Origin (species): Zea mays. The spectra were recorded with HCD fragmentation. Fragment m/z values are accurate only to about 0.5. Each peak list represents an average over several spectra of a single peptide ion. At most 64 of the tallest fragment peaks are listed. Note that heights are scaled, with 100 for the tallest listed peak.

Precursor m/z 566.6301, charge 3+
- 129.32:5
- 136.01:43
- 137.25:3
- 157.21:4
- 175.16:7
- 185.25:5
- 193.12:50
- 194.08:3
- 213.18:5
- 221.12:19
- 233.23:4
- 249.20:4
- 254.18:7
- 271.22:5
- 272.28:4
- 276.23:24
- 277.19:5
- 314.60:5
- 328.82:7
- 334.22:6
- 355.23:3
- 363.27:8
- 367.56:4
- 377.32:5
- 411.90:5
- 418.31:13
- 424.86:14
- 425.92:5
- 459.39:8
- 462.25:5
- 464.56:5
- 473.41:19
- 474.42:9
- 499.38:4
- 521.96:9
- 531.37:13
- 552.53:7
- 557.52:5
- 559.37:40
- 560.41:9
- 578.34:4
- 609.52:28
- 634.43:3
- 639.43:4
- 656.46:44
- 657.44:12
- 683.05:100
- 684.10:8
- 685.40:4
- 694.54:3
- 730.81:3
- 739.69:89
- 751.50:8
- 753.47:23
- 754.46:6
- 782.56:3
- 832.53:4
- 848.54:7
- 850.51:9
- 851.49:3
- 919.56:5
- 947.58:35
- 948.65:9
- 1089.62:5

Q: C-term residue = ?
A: Arginine, i.e. R.

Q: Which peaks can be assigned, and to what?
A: 175.16 (y1 +R), 276.23 (y2 +T), 462.25 (y4 +GE), 559.37 (y5 +P), 656.46 (y6 +P), 328.82 (y6(2+)), 753.47 (y7 +P), 377.32 (y7(2+)), 850.51 (y8 +P), 947.58 (y9 +P), 552.53 (y10(2+) +R), 609.52 (y11(2+) +N), 683.05 (y12(2+) +F), 739.69 (y13(2+) +L), 221.12 (b2 +GY), 334.22 (b3 +L), 751.50 (b6 +FNR), 848.54 (b7 +P), 424.86 (b7(2+)), 473.41 (b8(2+) +P), 521.96 (b9(2+) +P), 157.21 (y1-H2O), 832.53 (y8-H2O), 578.34 (b5-NH3), 193.12 (a2), 136.01 (imm. Y), 560.41 (y5+i), 657.44 (y6+i), 754.46 (y7+i), 851.49 (y8+i), 948.65 (y9+i)

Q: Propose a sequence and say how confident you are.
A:
1. GYLFNRPPPPPGETR - 99%

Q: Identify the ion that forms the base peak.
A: At m/z 683.05: y12(2+), corresponding to the last 12 residues (FNRPPPPPGETR), charge 2+.

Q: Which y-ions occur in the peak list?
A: y1, y2, y4, y5, y6, y7, y8, y9, y10, y11, y12 and y13.

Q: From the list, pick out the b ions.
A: b2, b3, b6, b7, b8 and b9.